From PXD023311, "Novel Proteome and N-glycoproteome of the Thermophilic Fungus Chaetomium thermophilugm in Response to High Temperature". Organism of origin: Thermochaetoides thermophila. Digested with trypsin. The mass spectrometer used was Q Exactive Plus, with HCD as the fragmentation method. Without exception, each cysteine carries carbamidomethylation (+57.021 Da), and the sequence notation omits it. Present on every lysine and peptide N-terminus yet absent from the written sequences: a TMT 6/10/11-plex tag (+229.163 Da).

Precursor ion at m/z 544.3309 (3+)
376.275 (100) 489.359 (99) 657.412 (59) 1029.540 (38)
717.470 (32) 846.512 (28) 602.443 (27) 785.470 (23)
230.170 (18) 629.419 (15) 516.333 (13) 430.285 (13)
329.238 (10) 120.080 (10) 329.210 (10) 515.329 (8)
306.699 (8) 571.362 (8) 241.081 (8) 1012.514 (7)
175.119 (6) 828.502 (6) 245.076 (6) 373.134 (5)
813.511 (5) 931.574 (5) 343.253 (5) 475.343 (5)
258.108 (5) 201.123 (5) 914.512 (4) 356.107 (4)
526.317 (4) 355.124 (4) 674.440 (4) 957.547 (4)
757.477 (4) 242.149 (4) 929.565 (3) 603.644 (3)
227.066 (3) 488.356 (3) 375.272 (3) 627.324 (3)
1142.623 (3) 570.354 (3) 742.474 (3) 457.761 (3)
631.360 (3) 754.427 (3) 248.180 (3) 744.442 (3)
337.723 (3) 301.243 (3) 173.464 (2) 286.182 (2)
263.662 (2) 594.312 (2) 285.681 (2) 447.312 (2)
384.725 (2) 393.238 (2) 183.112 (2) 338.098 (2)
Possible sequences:
1. VTNLQEDLLK (confidence 99%)
Chemical formula: C67[13C]8H129N15[15N]2O22 | Precursor error: +0.1 ppm | From protein: Hsp90 chaperone protein kinase-targeting subunit (CTHT_0026190, G0S6B8) | Species: Chaetomium thermophilum | Measured neutral mass: 1629.971 Da | Order not fixed by the main ion series: N3-L4
Annotated peaks:
376.275  y(1)
489.359  y(2)
657.412  b(4)
1029.540  b(7)
717.470  y(4)
846.512  y(5)
602.443  y(3)
785.470  b(5)
230.170  cleaved tag
629.419  a(4)
516.333  a(3)
430.285  b(2)
329.238  b(1)
1012.514  b(7)-NH3
828.502  y(5)-H2O
245.076  int. ED
373.134  int. QED
258.108  int. QE
914.512  b(6)
526.317  b(3)-H2O
355.124  int. QED-H2O
957.547  y(6)-NH3
757.477  a(5)
242.149  int. LQ
227.066  int. ED-H2O
1142.623  b(8)
301.243  a(1)